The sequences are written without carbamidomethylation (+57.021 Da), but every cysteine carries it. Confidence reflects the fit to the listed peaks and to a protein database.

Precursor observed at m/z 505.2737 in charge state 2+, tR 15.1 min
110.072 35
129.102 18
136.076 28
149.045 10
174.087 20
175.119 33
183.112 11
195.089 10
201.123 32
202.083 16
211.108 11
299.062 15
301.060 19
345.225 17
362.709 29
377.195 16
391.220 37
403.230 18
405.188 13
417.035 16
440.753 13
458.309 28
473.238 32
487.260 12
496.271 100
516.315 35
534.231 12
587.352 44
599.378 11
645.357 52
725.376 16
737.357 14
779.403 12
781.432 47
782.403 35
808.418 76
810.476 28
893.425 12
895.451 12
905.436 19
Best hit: EVGHELGLR (99%)
Modifications: none
Chemical formula: C43H72N14O14
Precursor error: -2.4 ppm
Share of listed intensity explained: 46%
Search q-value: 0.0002
From protein: Pyrimidine/purine nucleotide 5'-monophosphate nucleosidase (VC_0899, Q9KTK3)
Position in protein: 171-179
Organism: Vibrio cholerae
Observed mass: 1008.533 Da
Order taken from the database: G7-L8
Fragment assignments: 110.072 Imm-H, 175.119 y1, 195.089 internal GH, 201.123 a2, 211.108 b2-H2O, 345.225 y3, 362.709 y6++, 391.220 y7++, 405.188 b4-H2O, 440.753 y8++, 458.309 y4, 496.271 prec-H2O++, 534.231 b5-H2O, 587.352 y5, 781.432 y7
Likely interfering peptide: NSYEIVER (2+), giving 202.083 b2, 403.230 y3, 516.315 y4, 645.357 y5, 808.418 y6, 895.451 y7

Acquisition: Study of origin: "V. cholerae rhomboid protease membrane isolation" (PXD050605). The sample was prepared from Vibrio cholerae O1 biovar El Tor str. N16961. Sample details: strain: N16961; material: membrane fraction; fraction: gel band 10. The protease used was trypsin. Analysis was carried out on Orbitrap Fusion Lumos.